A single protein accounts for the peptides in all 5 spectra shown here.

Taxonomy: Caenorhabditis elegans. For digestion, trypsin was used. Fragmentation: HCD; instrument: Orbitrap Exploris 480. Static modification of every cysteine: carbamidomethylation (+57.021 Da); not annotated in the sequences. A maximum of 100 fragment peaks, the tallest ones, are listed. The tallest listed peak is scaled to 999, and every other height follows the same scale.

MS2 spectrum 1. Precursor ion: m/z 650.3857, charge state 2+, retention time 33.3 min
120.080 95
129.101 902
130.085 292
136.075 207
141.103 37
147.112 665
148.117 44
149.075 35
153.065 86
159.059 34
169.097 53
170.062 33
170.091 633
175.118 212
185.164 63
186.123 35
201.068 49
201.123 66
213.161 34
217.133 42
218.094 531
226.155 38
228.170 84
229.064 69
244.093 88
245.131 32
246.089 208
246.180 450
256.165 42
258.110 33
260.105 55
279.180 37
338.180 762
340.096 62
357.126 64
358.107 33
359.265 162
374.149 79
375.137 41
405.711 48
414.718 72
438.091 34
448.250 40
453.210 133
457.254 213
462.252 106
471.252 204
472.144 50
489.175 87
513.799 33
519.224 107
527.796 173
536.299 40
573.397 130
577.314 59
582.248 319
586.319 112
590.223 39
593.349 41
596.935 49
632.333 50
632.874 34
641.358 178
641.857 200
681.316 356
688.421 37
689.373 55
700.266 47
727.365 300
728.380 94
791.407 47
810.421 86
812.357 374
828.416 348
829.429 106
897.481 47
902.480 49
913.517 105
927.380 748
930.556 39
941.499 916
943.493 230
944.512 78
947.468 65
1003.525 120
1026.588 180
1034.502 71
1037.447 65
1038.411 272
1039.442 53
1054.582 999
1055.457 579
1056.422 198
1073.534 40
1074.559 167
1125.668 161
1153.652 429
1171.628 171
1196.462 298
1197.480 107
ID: VGGRLEDTILVK
Conf.: 99%
Ions assigned:
a2	129.101
y1-NH3	130.085
y1	147.112
y1 M+1	148.117
a3	186.123
y2-H2O	228.170
y2	246.180
y3	359.265
b8-H2O 2+	405.711
b8 2+	414.718
b9-H2O 2+	462.252
b9 2+	471.252
b10 2+	527.796
y5	573.397
y6	688.421
b7	727.365
b8	828.416
y8-NH3	913.517
y8	930.556
b9	941.499
a10	1026.588
b10	1054.582
y10-H2O	1125.668
b11	1153.652

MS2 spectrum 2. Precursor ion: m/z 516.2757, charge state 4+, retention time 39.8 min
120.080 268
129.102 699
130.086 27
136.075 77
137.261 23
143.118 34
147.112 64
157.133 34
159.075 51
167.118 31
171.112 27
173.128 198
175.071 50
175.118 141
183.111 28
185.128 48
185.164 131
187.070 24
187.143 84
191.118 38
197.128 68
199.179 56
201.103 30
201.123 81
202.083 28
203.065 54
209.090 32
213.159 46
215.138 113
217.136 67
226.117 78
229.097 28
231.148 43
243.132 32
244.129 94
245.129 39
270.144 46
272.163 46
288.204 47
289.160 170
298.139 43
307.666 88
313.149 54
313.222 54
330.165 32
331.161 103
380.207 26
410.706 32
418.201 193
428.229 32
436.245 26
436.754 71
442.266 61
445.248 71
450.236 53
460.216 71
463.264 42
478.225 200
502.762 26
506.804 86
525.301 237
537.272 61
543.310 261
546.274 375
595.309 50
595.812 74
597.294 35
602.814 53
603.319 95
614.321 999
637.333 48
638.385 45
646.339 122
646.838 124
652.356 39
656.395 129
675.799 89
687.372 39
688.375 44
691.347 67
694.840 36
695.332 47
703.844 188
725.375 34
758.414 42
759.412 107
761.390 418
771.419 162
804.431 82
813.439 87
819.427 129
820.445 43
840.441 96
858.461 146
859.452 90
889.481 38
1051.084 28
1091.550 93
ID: KALETLDSISDKFPVENR
Conf.: 99%
Ions assigned:
immonium F	120.080
int AL-CO	157.133
int SI-CO	173.128
int DS-CO	175.071
y1	175.118
b2-NH3	183.111
int AL	185.128
int TL-CO	187.143
int PV	197.128
int SI	201.123
int DS	203.065
int TL	215.138
int LE	243.132
int DK	244.129
int FP	245.129
b5 2+	272.163
y2	289.160
y5 2+	307.666
int SDK-H2O	313.149
b3	313.222
int TLD	330.165
int SDK	331.161
y3	418.201
y7-H2O 2+	436.245
b4	442.266
y7 2+	445.248
int SDKF	478.225
y8 2+	502.762
b5-H2O	525.301
y9-H2O 2+	537.272
b5	543.310
y9 2+	546.274
y5-NH3	597.294
y10 2+	602.814
y5	614.321
y11-H2O 2+	637.333
b6-H2O	638.385
y11 2+	646.339
y11 2+ M+1	646.838
b6	656.395
y12-H2O 2+	694.840
y12-NH3 2+	695.332
y12 2+	703.844
y6	761.390
b7	771.419
b8-H2O	840.441
b8	858.461
y7	889.481
y9	1091.550

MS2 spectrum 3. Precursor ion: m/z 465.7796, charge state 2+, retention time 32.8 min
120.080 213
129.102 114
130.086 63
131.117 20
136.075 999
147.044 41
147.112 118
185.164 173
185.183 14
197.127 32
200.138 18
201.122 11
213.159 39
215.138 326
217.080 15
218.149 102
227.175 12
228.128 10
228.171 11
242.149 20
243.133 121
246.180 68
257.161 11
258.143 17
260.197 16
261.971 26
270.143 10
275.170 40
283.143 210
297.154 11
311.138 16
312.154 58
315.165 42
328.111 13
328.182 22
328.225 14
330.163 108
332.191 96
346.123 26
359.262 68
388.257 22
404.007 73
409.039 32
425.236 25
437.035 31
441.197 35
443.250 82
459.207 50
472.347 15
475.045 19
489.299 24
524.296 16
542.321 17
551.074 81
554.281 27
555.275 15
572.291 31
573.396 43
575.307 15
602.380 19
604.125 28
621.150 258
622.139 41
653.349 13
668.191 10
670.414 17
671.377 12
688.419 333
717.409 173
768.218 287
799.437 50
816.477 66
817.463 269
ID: LEDTILVK
Conf.: 99%
Ions assigned:
y1-H2O	129.102
y1-NH3	130.086
y1	147.112
a2	215.138
y2-H2O	228.171
b2	243.133
y2	246.180
int EDT-H2O	328.111
a3	330.163
int EDT	346.123
y3	359.262
b4-H2O	441.197
int DTIL	443.250
b4	459.207
y4	472.347
b5-H2O	554.281
b5	572.291
y5	573.396
y6-H2O	670.414
y6	688.419
y7	817.463

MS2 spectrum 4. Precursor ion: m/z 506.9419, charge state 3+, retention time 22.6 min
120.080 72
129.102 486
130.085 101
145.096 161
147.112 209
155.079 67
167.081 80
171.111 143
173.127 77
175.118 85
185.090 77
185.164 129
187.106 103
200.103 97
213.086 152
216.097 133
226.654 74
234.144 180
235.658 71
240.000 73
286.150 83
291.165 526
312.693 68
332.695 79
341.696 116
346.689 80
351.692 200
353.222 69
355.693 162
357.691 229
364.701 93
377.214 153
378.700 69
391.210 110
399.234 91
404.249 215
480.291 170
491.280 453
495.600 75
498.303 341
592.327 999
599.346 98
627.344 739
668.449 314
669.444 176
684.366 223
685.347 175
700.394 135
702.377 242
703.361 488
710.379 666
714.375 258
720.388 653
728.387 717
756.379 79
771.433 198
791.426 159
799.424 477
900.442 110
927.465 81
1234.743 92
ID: ERLVETAQTSLGSK
Conf.: 99%
Ions assigned:
y1-H2O	129.102
y1-NH3	130.085
y1	147.112
int LG	171.111
int AQ	200.103
y2	234.144
b2	286.150
y3	291.165
y7-H2O 2+	351.692
b6-H2O 2+	355.693
b6 2+	364.701
b7-H2O 2+	391.210
b3	399.234
y4	404.249
b4-H2O	480.291
y5	491.280
b4	498.303
y6	592.327
a5	599.346
b5	627.344
a6	700.394
y7-H2O	702.377
y7-NH3	703.361
b6-H2O	710.379
y7	720.388
b6	728.387
a7	771.433
y8	791.426
b7	799.424

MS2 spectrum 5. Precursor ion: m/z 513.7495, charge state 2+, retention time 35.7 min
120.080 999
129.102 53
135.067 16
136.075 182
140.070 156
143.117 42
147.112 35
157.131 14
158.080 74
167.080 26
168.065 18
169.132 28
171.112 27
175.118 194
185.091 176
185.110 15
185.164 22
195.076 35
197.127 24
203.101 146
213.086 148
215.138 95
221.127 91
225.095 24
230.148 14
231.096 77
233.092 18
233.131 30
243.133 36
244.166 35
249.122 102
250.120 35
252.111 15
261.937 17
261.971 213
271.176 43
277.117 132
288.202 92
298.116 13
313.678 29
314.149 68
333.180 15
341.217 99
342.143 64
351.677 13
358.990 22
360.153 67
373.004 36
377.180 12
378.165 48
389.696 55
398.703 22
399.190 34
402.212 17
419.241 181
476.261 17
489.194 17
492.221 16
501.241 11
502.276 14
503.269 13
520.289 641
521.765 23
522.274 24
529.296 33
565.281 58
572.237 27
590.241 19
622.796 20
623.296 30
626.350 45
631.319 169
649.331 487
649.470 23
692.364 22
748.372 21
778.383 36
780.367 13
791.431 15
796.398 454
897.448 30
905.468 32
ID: ETFETMIR
Conf.: 99%
Ions assigned:
immonium F	120.080
y1	175.118
a2	203.101
b2-H2O	213.086
int TF-CO	221.127
b2	231.096
int TM	233.092
int TF	249.122
y2-NH3	271.176
int FE	277.117
y2	288.202
b3-H2O	360.153
b3	378.165
y6-H2O 2+	389.696
y6 2+	398.703
y3-NH3	402.212
y3	419.241
b4-H2O	489.194
y4-H2O	502.276
y4	520.289
b5-H2O	590.241
y5-H2O	631.319
y5	649.331
y6-H2O	778.383
y6	796.398
y7	897.448

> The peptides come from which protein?
T-complex protein 1 subunit epsilon (cct-5, P47209).

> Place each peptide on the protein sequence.
KALETLDSISDKFPVENR (144-161), ERLVETAQTSLGSK (162-175), VGGRLEDTILVK (214-225), LEDTILVK (218-225), ETFETMIR (282-289).

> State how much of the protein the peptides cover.
A total of 52 of 542 residues (10%).